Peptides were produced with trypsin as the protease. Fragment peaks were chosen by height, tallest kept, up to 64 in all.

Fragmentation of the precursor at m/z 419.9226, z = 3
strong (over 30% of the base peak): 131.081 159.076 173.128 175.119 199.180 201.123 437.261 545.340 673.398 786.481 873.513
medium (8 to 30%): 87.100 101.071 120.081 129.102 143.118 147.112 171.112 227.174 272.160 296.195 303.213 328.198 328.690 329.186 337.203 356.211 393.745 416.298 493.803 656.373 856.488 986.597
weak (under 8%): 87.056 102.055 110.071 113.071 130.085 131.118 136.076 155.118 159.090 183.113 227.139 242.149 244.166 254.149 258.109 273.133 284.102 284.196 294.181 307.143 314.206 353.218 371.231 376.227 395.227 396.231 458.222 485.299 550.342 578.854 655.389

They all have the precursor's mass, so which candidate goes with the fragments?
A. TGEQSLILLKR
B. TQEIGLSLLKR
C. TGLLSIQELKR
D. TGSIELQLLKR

TGLLSIQELKR, candidate C.

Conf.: high, 99%
What each peak is: y5 673.40, y7 873.51, internal LS-CO 173.13, y4 545.34, y1 175.12, b2 159.08, y7++ 437.26, y6 786.48, a2 131.08, internal LL-CO 199.18, internal LS 201.12, internal GL-CO 143.12, y8++ 493.80, y3 416.30, y5-NH3 656.37, y6++ 393.75, b3 272.16, y5-NH3++ 328.69, y8 986.60, internal GL 171.11, y2 303.21, immonium Q 101.07, y5-H2O++ 328.20, y5++ 337.20, internal LLS-H2O 296.20, internal LL 227.17, y7-NH3 856.49, y5-H2O 655.39, internal ELK-H2O 353.22, internal LLS 314.21, internal GLL 284.20, b3-H2O 254.15, internal IQ 242.15, internal QE 258.11, y10++ 578.85, immonium E 102.06, y9++ 550.34, internal ELK 371.23, internal LS-H2O 183.11, a3 244.17, internal SIQE 458.22